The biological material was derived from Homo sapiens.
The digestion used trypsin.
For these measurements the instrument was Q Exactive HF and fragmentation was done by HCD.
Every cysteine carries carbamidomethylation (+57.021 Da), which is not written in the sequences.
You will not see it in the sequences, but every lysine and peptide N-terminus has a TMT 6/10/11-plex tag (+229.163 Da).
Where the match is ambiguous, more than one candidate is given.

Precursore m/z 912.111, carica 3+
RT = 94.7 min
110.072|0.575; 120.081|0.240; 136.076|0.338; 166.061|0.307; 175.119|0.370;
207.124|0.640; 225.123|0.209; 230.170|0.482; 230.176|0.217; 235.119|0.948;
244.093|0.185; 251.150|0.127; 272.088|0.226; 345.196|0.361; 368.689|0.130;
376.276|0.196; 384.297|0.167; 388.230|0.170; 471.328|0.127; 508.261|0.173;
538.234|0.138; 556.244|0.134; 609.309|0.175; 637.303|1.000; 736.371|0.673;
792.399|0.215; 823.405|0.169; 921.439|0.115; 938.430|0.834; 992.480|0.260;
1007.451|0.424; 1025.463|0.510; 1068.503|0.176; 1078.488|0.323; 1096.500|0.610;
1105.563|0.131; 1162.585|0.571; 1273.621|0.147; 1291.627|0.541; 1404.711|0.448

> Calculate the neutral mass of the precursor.
Computed: 2733.311 Da. Method: (m/z − 1.00728) × 3.

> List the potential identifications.
DYEVSDSAPHLEGLAEFQENVR
How sure: 0.99

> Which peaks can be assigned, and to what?
637.30 → b(3)+
235.12 → int(PH)
938.43 → b(6)+
736.37 → b(4)+
207.12 → int(PH-CO)
1096.50 → b(8)+
110.07 → immonium H
1162.59 → y(10)+
1291.63 → y(11)+
1025.46 → b(7)+
230.17 → cleaved tag
1404.71 → y(12)+
1007.45 → b(7)-H2O+
175.12 → y(1)+
345.20 → b(1)+
136.08 → immonium Y
1078.49 → b(8)-H2O+
992.48 → y(8)+
120.08 → immonium F
792.40 → y(6)+
244.09 → int(EN)
1068.50 → a(8)+
609.31 → a(3)+
508.26 → b(2)+
388.23 → y(3)+
823.41 → b(5)+
1273.62 → y(11)-H2O+
1105.56 → y(9)+
251.15 → int(HL)
921.44 → y(7)+